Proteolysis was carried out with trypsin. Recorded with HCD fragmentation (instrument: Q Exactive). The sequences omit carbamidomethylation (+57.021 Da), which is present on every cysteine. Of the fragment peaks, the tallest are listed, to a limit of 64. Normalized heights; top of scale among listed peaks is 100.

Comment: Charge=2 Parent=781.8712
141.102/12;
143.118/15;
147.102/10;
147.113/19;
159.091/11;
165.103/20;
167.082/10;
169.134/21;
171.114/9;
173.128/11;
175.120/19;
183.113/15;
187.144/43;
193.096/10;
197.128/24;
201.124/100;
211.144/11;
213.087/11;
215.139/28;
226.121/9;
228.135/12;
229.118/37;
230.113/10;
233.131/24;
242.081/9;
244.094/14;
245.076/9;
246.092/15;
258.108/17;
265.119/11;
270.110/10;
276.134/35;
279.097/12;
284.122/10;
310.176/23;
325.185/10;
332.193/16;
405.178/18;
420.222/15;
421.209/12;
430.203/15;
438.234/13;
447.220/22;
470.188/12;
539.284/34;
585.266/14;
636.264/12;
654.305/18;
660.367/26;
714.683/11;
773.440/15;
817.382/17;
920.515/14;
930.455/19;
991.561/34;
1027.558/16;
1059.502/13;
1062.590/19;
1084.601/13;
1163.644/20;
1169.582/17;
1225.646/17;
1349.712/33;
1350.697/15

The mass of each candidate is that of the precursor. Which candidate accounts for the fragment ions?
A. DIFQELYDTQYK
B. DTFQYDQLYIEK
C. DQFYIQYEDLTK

A, sequence DIFQELYDTQYK. Matched b and y fragment ions: 9 for A, 1 for B and 2 for C.

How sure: very strong
Assignments:
ion	m/z
y1	147.113
y2	310.176
y3	438.234
y4	539.284
y5	654.305
y6	817.382
y7	930.455
y8	1059.502
b2	229.118
y3-H2O	420.222
y3-NH3	421.209
a2	201.124
int(FQE)	405.178